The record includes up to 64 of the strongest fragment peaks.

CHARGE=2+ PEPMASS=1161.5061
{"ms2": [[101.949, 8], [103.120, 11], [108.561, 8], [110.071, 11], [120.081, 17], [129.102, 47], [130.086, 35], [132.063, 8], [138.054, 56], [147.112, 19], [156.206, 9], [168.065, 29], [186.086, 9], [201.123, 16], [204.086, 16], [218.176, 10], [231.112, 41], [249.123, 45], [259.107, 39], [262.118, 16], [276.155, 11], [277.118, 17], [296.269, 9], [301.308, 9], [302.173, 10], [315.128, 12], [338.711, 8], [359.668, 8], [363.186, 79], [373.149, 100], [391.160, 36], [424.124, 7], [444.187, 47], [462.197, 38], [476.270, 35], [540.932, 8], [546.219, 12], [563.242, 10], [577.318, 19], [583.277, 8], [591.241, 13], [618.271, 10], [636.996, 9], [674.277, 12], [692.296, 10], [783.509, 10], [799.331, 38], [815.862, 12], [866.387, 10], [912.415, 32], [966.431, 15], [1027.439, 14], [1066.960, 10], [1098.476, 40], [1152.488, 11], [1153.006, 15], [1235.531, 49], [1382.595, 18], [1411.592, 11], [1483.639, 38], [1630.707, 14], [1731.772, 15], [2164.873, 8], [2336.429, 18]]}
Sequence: EFNAETFTFHADIC[+119.0041]TLSEK - 0.40
Fragment ions: b3-H2O 373.149, y3 363.186, y10 1235.531, b4-H2O 444.187, y1-H2O 129.102, a2 249.123, y9 1098.476, b2-H2O 259.107, y6 799.331, y12 1483.639, b4 462.197, b3 391.160, y4 476.270, y1-NH3 130.086, y7 912.415, y5 577.318, y1 147.112, y11 1382.595, imm F 120.081, b2 277.118, int(FN) 262.118, int(LS) 201.123, y14 1731.772, y16++ 966.431, y8 1027.439, y13 1630.707, b5 591.241, y13++ 815.862, b6-H2O 674.277, int(NAE) 315.128, imm H 110.071, p-H2O++ 1152.488, y2 276.155, a5 563.242, y14++ 866.387, y10++ 618.271, int(TLS) 302.173, int(NA) 186.086

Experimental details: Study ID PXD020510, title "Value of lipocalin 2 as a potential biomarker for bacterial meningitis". Organism of origin: Homo sapiens. Recorded for this sample: material: cerebrospinal fluid. Proteolysis: trypsin. The experiment used Q Exactive HF as its mass spectrometer.